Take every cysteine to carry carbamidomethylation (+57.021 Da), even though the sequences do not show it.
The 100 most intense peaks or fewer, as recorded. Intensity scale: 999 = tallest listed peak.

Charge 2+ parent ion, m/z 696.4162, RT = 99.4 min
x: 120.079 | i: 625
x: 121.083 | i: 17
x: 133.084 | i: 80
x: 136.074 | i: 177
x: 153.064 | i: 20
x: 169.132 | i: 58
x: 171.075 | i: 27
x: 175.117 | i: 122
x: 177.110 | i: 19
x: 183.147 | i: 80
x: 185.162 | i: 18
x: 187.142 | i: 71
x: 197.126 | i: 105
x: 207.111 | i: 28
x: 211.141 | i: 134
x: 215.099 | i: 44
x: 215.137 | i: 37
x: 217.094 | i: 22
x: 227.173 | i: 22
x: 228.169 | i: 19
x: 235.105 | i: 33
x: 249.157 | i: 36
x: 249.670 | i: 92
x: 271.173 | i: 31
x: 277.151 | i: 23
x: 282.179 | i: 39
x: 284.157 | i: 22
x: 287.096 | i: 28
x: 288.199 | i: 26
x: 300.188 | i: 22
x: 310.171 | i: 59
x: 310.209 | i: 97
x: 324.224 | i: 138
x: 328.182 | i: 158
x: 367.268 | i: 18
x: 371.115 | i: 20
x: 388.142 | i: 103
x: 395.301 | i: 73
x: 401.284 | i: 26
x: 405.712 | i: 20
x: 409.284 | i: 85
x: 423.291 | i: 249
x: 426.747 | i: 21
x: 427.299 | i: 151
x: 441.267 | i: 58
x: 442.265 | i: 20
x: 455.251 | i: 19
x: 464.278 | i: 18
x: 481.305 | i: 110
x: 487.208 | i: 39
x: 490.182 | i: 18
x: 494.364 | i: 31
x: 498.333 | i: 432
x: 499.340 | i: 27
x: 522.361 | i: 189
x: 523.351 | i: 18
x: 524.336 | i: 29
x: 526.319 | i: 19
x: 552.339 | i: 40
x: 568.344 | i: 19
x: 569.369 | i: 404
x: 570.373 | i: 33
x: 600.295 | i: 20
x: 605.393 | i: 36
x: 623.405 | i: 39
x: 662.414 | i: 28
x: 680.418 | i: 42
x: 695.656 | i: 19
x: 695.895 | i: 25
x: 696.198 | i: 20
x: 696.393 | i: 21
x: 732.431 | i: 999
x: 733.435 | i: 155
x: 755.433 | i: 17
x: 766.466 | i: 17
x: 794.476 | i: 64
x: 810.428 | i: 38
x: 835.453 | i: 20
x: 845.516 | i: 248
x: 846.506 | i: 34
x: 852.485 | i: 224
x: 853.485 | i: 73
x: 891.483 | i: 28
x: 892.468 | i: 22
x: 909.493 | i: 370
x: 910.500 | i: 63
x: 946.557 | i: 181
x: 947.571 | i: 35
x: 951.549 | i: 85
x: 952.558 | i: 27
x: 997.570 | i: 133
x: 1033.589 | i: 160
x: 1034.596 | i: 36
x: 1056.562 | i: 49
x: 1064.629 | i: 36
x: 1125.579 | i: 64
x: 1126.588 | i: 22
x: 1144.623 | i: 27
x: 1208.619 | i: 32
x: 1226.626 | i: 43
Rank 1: [Acetyl]-ATLIVPPVLSSPR [90%]
Modifications: acetylation on the N-terminus | Formula: C64H110N16O18 | Monoisotopic mass: 1390.8184 Da | Precursor mass error: -0.4 ppm | Matched intensity: 12% | Bond coverage: 6 of 12 | Precursor neutral mass: 1390.818 Da | Stretches of unproven order: A1-T2, P7-P12
Explained peaks: 852.485 y8, 328.182 b3, 175.117 y1, 951.549 y9, 853.485 y8 M+1, 310.171 b3-H2O, 441.267 b4, 215.099 b2, 1064.629 y10, 952.558 y9 M+1, 300.188 a3, 426.747 y8^2+, 835.453 y8-NH3, 755.433 y7
Likely also present: VPIIVTGNDFSTLYAPLIR/3 at m/z 697.06, with 197.126 b2, 288.199 y2, 310.209 b3, 401.284 y3, 423.291 b4, 498.333 y4, 522.361 b5, 569.369 y5, 623.405 b6, 732.431 y6, 845.516 y7, 909.493 b9, 946.557 y8, 1033.589 y9, 1056.562 b10

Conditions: Sample details: organism: Nicotiana benthamiana. Proteolytic enzyme: trypsin. Precursors were fragmented using HCD; instrument: Orbitrap Exploris 480.